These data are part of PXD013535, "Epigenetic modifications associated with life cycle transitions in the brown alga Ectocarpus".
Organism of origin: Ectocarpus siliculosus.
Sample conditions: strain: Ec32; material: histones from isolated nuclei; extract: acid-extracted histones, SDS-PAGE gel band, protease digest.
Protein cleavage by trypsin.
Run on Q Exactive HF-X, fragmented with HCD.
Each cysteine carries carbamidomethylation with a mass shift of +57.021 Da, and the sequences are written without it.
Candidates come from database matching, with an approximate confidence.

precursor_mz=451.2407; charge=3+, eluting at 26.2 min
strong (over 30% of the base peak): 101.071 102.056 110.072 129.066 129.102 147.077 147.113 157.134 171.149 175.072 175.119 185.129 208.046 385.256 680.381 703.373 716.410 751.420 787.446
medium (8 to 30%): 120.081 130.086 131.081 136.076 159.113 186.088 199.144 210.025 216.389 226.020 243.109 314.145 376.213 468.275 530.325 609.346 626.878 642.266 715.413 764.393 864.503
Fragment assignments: 175.119 [y1 +R] | 385.256 [y3 +PI] | 609.346 [y5 +SH] | 680.381 [y6 +A] | 751.420 [y7 +A] | 376.213 [y7 2+] | 864.503 [y8 +L] | 468.275 [y9 2+ +A] | 175.072 [b2 +SS] | 147.077 [a2] | 243.109 [internal GGQ] | 314.145 [internal GGQA] | 101.071 [immonium Q] | 110.072 [immonium H]
Potential peptides:
1) SSGGQALAASHPIR, probability 99%
Modified residues: none | Formula: C56H94N20O19 | Calculated monoisotopic mass: 1350.7004 Da | Precursor mass error: -0.1 ppm | Matched intensity: 35% | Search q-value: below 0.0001 | Protein: Ankyrin repeat domain protein (Esi_0169_0059, D7FMG7) | Taxon: Ectocarpus siliculosus | Order taken from the database: G3-Q5, S10-H11, P12-I13